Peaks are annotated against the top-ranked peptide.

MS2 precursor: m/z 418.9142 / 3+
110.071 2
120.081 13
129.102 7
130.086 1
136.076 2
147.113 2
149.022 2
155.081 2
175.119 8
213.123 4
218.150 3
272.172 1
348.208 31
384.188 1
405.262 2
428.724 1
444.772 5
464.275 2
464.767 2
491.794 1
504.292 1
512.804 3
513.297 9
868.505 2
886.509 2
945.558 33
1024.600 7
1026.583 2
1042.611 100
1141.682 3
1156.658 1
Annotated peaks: 175.119 y1, 444.772 y7++, 945.558 y8, 1042.611 y9, 348.208 y9+++, 1141.682 y10, 213.123 b2, 464.275 y8-H2O++, 464.767 y8-NH3++, 1024.600 y9-H2O, 512.804 y9-H2O++, 513.297 y9-NH3++, 155.081 int PG, 384.188 int PGTQ
Candidate sequences:
#1 [Acetyl]-AVPGTQISKRR: 99%
Calculated monoisotopic mass: 1253.7204 Da; Explained intensity: 82%; Bonds covered: 5 of 10; Source protein: 40S ribosomal protein S3 (SMACR_01921, A0A8S8ZF38); Location: 2-12; Measured neutral mass: 1253.721 Da; Residues whose order the peaks leave open: T5-R10

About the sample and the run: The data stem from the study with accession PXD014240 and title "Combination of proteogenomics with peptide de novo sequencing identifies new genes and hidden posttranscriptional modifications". The sample was obtained from Sordaria macrospora. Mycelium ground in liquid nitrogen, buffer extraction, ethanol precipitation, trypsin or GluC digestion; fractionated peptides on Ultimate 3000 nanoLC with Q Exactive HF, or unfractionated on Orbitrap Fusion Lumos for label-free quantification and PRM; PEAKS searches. Proteins were proteolysed with trypsin.